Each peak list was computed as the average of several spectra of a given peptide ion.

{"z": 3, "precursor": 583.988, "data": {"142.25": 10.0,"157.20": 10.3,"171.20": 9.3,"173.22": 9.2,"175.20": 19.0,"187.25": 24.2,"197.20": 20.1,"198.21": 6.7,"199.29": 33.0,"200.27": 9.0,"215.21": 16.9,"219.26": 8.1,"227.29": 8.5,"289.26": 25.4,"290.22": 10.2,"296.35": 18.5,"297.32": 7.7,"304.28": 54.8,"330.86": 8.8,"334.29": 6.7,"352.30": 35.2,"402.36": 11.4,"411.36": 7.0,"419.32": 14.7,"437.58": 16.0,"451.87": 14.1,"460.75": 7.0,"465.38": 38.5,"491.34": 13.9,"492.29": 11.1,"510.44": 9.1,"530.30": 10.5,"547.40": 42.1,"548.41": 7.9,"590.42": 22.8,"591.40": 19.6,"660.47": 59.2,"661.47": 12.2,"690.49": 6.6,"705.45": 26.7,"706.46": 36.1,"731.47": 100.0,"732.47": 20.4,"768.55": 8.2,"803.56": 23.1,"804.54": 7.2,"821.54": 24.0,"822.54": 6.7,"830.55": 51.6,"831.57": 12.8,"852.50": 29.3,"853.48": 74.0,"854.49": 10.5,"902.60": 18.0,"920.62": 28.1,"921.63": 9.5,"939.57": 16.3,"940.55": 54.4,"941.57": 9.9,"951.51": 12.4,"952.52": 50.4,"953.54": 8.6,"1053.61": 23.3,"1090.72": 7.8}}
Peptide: ITHIPTGTVVAIQDER (firm)
Explained intensity: 55% | Residues the ladder does not order: I1-T2, I4-T8
Annotation:
| m/z | ion |
|---|---|
| 175.20 | y1 |
| 304.28 | y2 |
| 419.32 | y3 |
| 547.40 | y4 |
| 660.47 | y5 |
| 330.86 | y5 2+ |
| 731.47 | y6 |
| 830.55 | y7 |
| 768.55 | y14 2+ |
| 215.21 | b2 |
| 352.30 | b3 |
| 821.54 | b8 |
| 411.36 | b8 2+ |
| 920.62 | b9 |
| 460.75 | b9 2+ |
| 510.44 | b10 2+ |
| 1090.72 | b11 |
| 157.20 | y1-H2O |
| 530.30 | y4-NH3 |
| 197.20 | b2-H2O |
| 334.29 | b3-H2O |
| 803.56 | b8-H2O |
| 902.60 | b9-H2O |
| 451.87 | b9-H2O 2+ |
| 187.25 | a2 |
| 465.38 | b4 or y8 2+ |
| 548.41 | y4 iso1 |
| 661.47 | y5 iso1 |
| 732.47 | y6 iso1 |
| 804.54 | b8-H2O iso1 |
| 822.54 | b8 iso1 |
| 831.57 | y7 iso1 |
| 921.63 | b9 iso1 |

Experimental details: The analysed material came from Zea mays. Fragmented by HCD. Fragment m/z values are accurate only to about 0.5.